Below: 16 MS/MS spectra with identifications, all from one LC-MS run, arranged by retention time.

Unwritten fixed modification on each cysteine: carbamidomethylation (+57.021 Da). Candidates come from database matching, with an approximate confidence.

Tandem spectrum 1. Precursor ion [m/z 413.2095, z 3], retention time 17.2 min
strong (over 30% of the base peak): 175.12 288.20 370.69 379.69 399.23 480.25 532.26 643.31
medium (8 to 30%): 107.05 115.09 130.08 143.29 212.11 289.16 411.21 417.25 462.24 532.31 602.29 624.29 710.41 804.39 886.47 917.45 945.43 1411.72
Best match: LTHGAPEDEIR
Estimated confidence: confident
Molecular formula: C52H84N16O19
Calculated monoisotopic mass: 1236.6099 Da
Explained peaks: y1 (175.12) | y2 (288.20) | b6^2+ (289.16) | y6^2+ (379.69) | y3-18 (399.23) | y3 (417.25) | b5-18 (462.24) | b5 (480.25) | y4 (532.26) | y5-18 (643.31)

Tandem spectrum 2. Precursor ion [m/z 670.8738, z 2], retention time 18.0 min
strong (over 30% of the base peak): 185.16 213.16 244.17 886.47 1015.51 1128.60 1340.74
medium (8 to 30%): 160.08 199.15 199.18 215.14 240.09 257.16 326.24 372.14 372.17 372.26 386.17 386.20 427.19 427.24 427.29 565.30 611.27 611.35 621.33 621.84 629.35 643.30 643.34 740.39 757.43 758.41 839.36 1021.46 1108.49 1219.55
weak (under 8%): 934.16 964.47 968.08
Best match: VLLEEQEQKPK
Estimated confidence: confident
Molecular formula: C59H101N15O20
Calculated monoisotopic mass: 1339.7347 Da
Explained peaks: a2 (185.16) | b2 (213.16) | y2 (244.17) | internal QK (257.16) | b3 (326.24) | y3 (372.26) | internal QEQ (386.17) | y5-18 (611.35) | y6-17 (740.39) | y6 (757.43) | y7 (886.47) | y8 (1015.51) | y9 (1128.60) | prec (1340.74)

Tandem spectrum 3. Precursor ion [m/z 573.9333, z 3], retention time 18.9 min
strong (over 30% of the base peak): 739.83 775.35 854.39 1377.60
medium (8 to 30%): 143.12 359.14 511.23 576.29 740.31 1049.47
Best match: GLATGDRPTCDQCLR
Estimated confidence: fairly confident
Molecular formula: C67H114N24O25S2
Calculated monoisotopic mass: 1718.7828 Da
Explained peaks: a2 (143.12) | y4 (576.29) | y12^2+ (739.83) | y13^2+ (775.35) | y8 (1049.47) | y11 (1377.60)

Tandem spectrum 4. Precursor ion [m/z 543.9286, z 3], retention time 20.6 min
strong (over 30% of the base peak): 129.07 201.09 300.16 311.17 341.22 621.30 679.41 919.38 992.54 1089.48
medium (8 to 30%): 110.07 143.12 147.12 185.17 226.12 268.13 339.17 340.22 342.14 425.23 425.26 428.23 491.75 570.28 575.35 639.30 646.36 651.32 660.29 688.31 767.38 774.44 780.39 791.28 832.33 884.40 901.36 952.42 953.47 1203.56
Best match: AGAEVIGISGDDSSSHK
Estimated confidence: fairly confident
Molecular formula: C66H108N20O28
Calculated monoisotopic mass: 1628.7642 Da
Explained peaks: b2 (129.07) | y1 (147.12) | y13^2+ (651.32) | y6 (660.29) | y8 (832.33) | y9-18 (901.36) | y9 (919.38) | y11 (1089.48)

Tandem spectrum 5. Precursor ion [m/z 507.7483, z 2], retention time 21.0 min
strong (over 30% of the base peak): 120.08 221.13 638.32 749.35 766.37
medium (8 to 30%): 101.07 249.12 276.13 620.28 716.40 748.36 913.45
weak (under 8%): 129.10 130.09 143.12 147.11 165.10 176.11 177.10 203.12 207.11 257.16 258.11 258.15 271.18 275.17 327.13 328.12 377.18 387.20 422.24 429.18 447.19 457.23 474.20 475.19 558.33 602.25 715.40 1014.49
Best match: TFQESFQK
Estimated confidence: confident
Molecular formula: C46H67N11O15
Calculated monoisotopic mass: 1013.4818 Da
Explained peaks: immonium Q (101.07) | immonium F (120.08) | y1-18 (129.10) | y1-17 (130.09) | y1 (147.11) | a2 (221.13) | b2 (249.12) | y2-18 (257.16) | internal QE (258.11) | y2-17 (258.15) | y2 (275.17) | internal FQ (276.13) | b3 (377.18) | y3 (422.24) | y7^2+ (457.23) | y5 (638.32) | y6-18 (748.36) | y6-17 (749.35) | y6 (766.37) | y7 (913.45) | prec (1014.49)

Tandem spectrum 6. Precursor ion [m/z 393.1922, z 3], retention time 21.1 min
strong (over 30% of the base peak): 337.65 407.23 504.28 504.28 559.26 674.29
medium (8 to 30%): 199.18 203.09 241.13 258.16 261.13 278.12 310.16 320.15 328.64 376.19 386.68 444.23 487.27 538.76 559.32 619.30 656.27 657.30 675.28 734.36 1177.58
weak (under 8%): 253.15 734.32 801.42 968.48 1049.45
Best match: TRWDDPPYK
Estimated confidence: confident
Molecular formula: C54H76N14O16
Calculated monoisotopic mass: 1176.5564 Da
Explained peaks: b2-17 (241.13) | b2 (258.16) | b5-18^2+ (328.64) | b5^2+ (337.65) | y3 (407.23) | b3 (444.23) | y4 (504.28) | y8^2+ (538.76) | b4 (559.26) | y5 (619.30) | b5-18 (656.27) | b5 (674.29)

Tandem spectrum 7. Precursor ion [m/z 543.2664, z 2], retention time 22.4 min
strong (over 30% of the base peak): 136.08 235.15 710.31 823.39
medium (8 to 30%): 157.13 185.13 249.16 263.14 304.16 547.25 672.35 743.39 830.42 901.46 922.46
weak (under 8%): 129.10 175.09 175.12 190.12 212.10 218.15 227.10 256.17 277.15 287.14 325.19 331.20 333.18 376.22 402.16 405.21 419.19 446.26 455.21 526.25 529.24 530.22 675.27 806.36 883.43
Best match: YVLYQDER
Estimated confidence: confident
Molecular formula: C49H72N12O16
Calculated monoisotopic mass: 1084.5189 Da
Explained peaks: immonium Y (136.08) | y1 (175.12) | a2 (235.15) | b2 (263.14) | internal LY (277.15) | y2-17 (287.14) | y2 (304.16) | b3 (376.22) | y3-17 (402.16) | internal LYQ (405.21) | y3 (419.19) | y4-18 (529.24) | y4-17 (530.22) | y4 (547.25) | y5 (710.31) | y6-17 (806.36) | y6 (823.39) | y7 (922.46)

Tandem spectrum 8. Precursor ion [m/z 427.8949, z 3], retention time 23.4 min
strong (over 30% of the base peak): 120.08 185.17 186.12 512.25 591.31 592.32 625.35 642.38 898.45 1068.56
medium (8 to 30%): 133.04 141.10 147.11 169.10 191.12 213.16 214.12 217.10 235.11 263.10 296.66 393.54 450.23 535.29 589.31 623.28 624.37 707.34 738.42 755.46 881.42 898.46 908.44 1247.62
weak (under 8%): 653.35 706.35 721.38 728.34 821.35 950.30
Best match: NVGICLINNHK
Estimated confidence: confident
Molecular formula: C54H92N18O16S
Calculated monoisotopic mass: 1280.6659 Da
Explained peaks: y1 (147.11) | a2 (186.12) | b2 (214.12) | y4 (512.25) | y5 (625.35) | y6 (738.42) | y7-17 (881.42) | y7 (898.46) | y9 (1068.56)

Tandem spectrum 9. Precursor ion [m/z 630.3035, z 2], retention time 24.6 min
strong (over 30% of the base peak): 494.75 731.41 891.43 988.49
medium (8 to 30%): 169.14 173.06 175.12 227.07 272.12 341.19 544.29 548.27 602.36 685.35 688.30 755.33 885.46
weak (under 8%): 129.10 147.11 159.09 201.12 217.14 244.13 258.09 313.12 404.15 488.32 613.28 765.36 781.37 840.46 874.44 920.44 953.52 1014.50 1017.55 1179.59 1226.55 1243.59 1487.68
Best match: GDVPCENSLLR
Estimated confidence: confident
Molecular formula: C51H86N16O19S
Calculated monoisotopic mass: 1258.5976 Da
Explained peaks: b2 (173.06) | y1 (175.12) | internal SL (201.12) | a3 (244.13) | internal PC (258.09) | b3 (272.12) | y4 (488.32) | y8^2+ (494.75) | y9^2+ (544.29) | y5 (602.36) | y6 (731.41) | y7 (891.43) | y8 (988.49)

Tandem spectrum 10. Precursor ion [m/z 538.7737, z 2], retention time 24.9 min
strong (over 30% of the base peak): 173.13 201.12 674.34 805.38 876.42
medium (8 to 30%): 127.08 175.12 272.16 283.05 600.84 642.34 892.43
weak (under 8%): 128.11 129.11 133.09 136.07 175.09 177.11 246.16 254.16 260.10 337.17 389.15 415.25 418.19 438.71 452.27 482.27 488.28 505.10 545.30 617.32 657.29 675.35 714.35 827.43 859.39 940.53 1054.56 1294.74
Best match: SIAMGELEAR
Estimated confidence: confident
Molecular formula: C44H77N13O16S
Calculated monoisotopic mass: 1075.5332 Da
Explained peaks: a2 (173.13) | y1 (175.12) | b2 (201.12) | y2 (246.16) | b3 (272.16) | y8^2+ (438.71) | y4 (488.28) | y5 (617.32) | y6 (674.34) | y7 (805.38) | y8-17 (859.39) | y8 (876.42)

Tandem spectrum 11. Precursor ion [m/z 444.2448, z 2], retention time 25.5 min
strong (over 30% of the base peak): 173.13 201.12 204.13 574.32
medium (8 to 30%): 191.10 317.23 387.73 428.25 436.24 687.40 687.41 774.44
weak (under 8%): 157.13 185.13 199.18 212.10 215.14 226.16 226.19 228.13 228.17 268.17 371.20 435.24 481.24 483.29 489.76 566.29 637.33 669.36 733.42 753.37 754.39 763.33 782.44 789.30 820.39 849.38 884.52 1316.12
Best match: (+42.01)-ASIEQIGK
Estimated confidence: fairly confident
Molecular formula: C38H66N10O14
Calculated monoisotopic mass: 886.4760 Da
Explained peaks: internal SI-28 (173.13) | internal SI (201.12) | y2 (204.13) | internal IEQ (371.20) | y7^2+ (387.73) | y4-17 (428.25) | prec-18^2+ (435.24) | y5 (574.32) | y6 (687.41) | y7 (774.44)

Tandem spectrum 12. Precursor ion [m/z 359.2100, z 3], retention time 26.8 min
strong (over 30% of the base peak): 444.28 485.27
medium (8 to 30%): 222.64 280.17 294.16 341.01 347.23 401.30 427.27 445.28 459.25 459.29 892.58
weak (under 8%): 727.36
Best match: DKLQFPSLK
Estimated confidence: fairly confident
Molecular formula: C50H82N12O14
Calculated monoisotopic mass: 1074.6073 Da
Explained peaks: y4^2+ (222.64) | y3 (347.23) | y4 (444.28) | b4 (485.27)

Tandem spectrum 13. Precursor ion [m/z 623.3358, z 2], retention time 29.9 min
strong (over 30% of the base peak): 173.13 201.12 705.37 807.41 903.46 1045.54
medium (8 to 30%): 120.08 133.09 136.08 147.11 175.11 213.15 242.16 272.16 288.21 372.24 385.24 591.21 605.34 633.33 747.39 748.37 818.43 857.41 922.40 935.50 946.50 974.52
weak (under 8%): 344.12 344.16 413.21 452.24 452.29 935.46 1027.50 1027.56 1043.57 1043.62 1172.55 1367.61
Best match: SIAAGVNVMDLR
Estimated confidence: fairly confident
Molecular formula: C52H92N16O17S
Calculated monoisotopic mass: 1244.6547 Da
Explained peaks: a2 (173.13) | b2 (201.12) | b3 (272.16) | y8^2+ (452.24) | y5 (633.33) | y6 (747.39) | y8 (903.46) | y9 (974.52) | y10 (1045.54)

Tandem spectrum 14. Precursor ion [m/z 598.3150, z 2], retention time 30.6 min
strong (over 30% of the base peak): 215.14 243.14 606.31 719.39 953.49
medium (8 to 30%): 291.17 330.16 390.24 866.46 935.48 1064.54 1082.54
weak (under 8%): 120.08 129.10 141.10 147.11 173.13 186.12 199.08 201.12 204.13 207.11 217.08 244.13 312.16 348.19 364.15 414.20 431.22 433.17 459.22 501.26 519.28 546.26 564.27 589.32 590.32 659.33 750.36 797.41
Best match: IESFLSEVSGK
Estimated confidence: confident
Molecular formula: C53H86N12O19
Calculated monoisotopic mass: 1194.6132 Da
Explained peaks: immonium F (120.08) | y1-18 (129.10) | y1 (147.11) | internal LS-28 (173.13) | y2-18 (186.12) | internal LS (201.12) | y2 (204.13) | a2 (215.14) | b2 (243.14) | internal VSG (244.13) | y3 (291.17) | b3-18 (312.16) | b3 (330.16) | internal SFL (348.19) | y4 (390.24) | b4-18 (459.22) | y5-18 (501.26) | y5 (519.28) | prec-18^2+ (589.32) | b5 (590.32) | y6 (606.31) | b6-18 (659.33) | y7 (719.39) | y8 (866.46) | y9-18 (935.48) | y9 (953.49) | y10-18 (1064.54) | y10 (1082.54)

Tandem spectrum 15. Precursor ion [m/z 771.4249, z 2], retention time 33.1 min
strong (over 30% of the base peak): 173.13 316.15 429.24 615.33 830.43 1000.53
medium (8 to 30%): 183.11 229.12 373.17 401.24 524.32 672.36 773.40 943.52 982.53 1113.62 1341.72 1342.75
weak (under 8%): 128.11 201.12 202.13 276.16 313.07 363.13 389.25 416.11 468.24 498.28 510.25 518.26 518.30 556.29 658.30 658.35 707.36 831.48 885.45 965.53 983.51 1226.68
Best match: SIDIIGLGTGPELEK
Estimated confidence: confident
Molecular formula: C68H116N16O24
Calculated monoisotopic mass: 1540.8348 Da
Explained peaks: a2 (173.13) | b2-18 (183.11) | b2 (201.12) | internal ID (229.12) | y2 (276.16) | b3 (316.15) | a4 (401.24) | b4 (429.24) | y5 (615.33) | y6 (672.36) | y7 (773.40) | y8 (830.43) | y9 (943.52) | y10-18 (982.53) | y10-17 (983.51) | y10 (1000.53) | y11 (1113.62) | y12 (1226.68) | y13 (1341.72)

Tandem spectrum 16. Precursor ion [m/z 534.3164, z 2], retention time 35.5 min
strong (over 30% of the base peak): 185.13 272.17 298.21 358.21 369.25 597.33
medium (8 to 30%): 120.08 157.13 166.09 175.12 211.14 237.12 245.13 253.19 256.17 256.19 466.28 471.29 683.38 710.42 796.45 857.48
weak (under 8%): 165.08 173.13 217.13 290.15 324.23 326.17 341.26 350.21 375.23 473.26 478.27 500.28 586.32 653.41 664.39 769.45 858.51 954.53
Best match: LPFLPLDPR
Estimated confidence: confident
Molecular formula: C52H82N12O12
Calculated monoisotopic mass: 1066.6175 Da
Explained peaks: immonium F (120.08) | y1 (175.12) | b2 (211.14) | internal PF-28 (217.13) | internal PF (245.13) | y2 (272.17) | internal LPL (324.23) | internal PLD (326.17) | b3 (358.21) | b4 (471.29) | y4 (500.28) | y5 (597.33) | internal PFLPLD (683.38) | y6 (710.42) | b7 (796.45) | y7 (857.48) | y8 (954.53)

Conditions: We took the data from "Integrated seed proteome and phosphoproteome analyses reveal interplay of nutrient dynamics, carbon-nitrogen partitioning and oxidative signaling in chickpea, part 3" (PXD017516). Sample from Cicer arietinum. The digesting enzyme was trypsin. Acquired on TripleTOF 6600.